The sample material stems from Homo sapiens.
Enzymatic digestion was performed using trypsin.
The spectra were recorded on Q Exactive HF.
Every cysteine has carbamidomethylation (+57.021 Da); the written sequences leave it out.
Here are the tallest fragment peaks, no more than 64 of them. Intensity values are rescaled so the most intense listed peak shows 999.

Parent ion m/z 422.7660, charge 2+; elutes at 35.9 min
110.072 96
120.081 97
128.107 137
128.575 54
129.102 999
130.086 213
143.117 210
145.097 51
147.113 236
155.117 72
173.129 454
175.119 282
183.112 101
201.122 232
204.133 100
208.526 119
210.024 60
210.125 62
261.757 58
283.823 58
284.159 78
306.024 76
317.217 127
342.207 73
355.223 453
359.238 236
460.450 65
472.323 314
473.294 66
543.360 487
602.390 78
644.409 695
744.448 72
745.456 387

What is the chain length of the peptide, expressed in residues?
Peptide length = 8 residues.

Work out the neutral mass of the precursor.
Neutral mass: 843.517 Da; formula: (m/z − 1.00728) × 2.

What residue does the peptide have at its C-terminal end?
That is arginine (R).

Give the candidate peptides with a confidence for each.
VTTALLAR
Estimated probability: 99%

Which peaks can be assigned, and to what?
644.409,y6
543.360,y5
173.129,a2
745.456,y7
472.323,y4
175.119,y1
359.238,y3
201.122,b2
183.112,b2-H2O
284.159,b3-H2O
342.207,y3-NH3

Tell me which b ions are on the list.
b2.